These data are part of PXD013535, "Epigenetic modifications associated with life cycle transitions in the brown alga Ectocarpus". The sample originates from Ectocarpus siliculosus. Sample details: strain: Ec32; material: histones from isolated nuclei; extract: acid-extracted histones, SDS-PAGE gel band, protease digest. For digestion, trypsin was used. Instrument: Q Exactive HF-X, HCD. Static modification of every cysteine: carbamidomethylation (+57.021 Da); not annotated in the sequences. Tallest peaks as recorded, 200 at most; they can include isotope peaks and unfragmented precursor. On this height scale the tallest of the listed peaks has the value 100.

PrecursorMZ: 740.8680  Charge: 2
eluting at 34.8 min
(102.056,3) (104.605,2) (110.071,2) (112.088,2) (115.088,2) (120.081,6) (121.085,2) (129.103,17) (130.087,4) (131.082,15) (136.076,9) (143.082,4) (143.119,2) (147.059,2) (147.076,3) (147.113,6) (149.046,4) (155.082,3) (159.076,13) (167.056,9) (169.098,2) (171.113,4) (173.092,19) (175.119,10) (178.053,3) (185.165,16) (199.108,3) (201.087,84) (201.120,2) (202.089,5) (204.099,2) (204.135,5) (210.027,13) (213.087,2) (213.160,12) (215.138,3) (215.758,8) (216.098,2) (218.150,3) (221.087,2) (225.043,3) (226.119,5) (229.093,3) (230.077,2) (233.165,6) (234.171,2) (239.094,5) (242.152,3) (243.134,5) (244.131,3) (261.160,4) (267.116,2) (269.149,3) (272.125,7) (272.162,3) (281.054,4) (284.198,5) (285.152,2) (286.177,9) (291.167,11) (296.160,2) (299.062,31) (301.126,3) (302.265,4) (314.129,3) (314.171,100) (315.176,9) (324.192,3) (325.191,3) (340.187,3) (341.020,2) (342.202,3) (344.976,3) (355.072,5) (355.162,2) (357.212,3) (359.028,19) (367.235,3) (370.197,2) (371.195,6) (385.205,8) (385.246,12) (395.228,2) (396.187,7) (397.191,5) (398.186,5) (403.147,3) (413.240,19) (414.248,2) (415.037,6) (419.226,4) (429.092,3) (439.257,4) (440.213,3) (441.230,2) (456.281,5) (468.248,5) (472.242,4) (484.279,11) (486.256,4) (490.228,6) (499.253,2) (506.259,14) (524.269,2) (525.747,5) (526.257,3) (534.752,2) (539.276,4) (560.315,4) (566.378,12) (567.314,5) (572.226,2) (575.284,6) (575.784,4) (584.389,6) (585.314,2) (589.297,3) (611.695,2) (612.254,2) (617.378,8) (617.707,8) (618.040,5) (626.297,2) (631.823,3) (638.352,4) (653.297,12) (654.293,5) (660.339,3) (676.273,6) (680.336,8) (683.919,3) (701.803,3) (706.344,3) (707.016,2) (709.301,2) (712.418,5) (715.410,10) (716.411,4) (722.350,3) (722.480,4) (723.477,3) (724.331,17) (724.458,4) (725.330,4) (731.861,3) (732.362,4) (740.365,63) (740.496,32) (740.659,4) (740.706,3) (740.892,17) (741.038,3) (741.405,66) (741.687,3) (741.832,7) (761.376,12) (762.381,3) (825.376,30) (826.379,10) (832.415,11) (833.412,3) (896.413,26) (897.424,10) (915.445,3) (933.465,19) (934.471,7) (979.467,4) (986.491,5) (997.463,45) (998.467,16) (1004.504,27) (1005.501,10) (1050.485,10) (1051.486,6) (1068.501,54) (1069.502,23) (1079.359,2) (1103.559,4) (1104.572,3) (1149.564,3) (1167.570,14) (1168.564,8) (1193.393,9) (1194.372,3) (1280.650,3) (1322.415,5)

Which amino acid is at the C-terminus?
Residue: lysine (K).

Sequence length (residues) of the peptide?
It has 15 residues.

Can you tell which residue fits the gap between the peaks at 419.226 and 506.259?
The gap comes to 87.033. The residue that fits is serine (S), residue mass 87.032.

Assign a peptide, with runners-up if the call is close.
AELVATATAM[+15.9949]SQSGK
Confidence: 99%

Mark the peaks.
102.06 immonium E | 129.10 y1-H2O | 130.09 y1-NH3 | 143.12 internal VA-CO | 147.11 y1 | 171.11 internal VA | 173.09 a2 | 185.17 internal LV-CO | 201.09 b2 | 202.09 b2 iso1 | 204.14 y2 | 213.16 internal LV | 215.14 internal EL-CO | 216.10 internal SQ | 226.12 internal ATA-H2O | 243.13 internal EL | 244.13 internal ATA | 272.16 internal VAT | 284.20 internal LVA | 286.18 a3 | 291.17 y3 | 296.16 b3-H2O | 314.17 b3 | 315.18 b3 iso1 | 324.19 internal ELV-H2O | 342.20 internal ELV | 385.25 a4 | 395.23 b4-H2O | 413.24 b4 | 419.23 y4 | 456.28 a5 | 484.28 b5 | 490.23 y10-H2O++ | 506.26 y5 | 525.75 y11-H2O++ | 534.75 y11++ | 567.31 b6-H2O | 575.28 y12-H2O++ | 575.78 y12-H2O++ iso1 | 589.30 y6-CH4SO | 631.82 y13-H2O++ | 638.35 b7-H2O | 653.30 y6 | 724.33 y7 | 725.33 y7 iso1 | 731.86 parent-H2O++ | 732.36 parent-NH3++ | 761.38 y8-CH4SO | 762.38 y8-CH4SO iso1 | 825.38 y8 | 826.38 y8 iso1 | 832.42 y9-CH4SO | 833.41 y9-CH4SO iso1 | 896.41 y9 | 897.42 y9 iso1 | 933.47 y10-CH4SO | 934.47 y10-CH4SO iso1 | 997.46 y10 | 998.47 y10 iso1 | 1004.50 y11-CH4SO | 1005.50 y11-CH4SO iso1 | 1050.49 y11-H2O | 1051.49 y11-H2O iso1 | 1068.50 y11 | 1069.50 y11 iso1 | 1149.56 y12-H2O | 1167.57 y12 | 1168.56 y12 iso1 | 1280.65 y13

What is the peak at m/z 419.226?
At m/z 419.226 the ion is y4, which denotes the last 4 residues (QSGK), charge 1+.

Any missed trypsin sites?
Zero.

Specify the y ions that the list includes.
y1, y2, y3, y4, y5, y6, y7, y8, y9, y10, y11, y12 and y13.

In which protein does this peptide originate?
fructose-bisphosphate aldolase (FBA1, D7FPZ7), residues 69 to 83.